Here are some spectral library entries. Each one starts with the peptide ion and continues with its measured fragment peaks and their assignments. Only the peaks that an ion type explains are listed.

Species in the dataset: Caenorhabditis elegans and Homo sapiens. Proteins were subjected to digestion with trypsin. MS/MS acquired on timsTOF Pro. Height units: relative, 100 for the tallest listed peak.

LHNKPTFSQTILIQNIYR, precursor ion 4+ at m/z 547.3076
251.154 11 b2
321.156 5 y2-NH3
338.184 14 y2
451.265 9 y3
493.292 5 b4
565.308 56 y4
676.340 41 y5-NH3
681.883 3 b12-H2O^2+
693.366 100 y5
789.426 10 y6-NH3
806.448 48 y6
838.460 9 b7
902.501 6 y7-NH3
919.532 38 y7
1036.533 14 b9-NH3
1053.545 24 b9
1126.603 18 a10
1136.579 93 b10-H2O
1154.588 91 b10
1239.682 22 a11
1249.666 35 b11-H2O
1250.647 10 b11-NH3
1267.666 47 b11
1352.764 7 a12
1363.745 9 b12-NH3
1380.772 29 b12
Estimated probability: 0.99

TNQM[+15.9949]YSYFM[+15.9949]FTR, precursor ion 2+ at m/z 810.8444
276.171 9 y2
344.157 30 b3
423.237 22 y3
473.177 10 b4-H2O
474.166 14 b4-NH3
491.190 35 b4
570.271 33 y4
626.263 13 a5
653.343 13 y5-CH4SO
654.258 34 b5
717.338 72 y5
723.279 17 b6-H2O
741.291 21 b6
801.838 7 precursor-H2O^2+
816.401 6 y6-CH4SO
880.398 95 y6
886.339 13 b7-H2O
903.435 9 y7-CH4SO
967.433 100 y7
1130.493 76 y8
1277.539 16 y9
1278.542 18 y9 iso1
1387.582 41 y10-H2O
1405.567 93 y10
Estimated probability: 0.99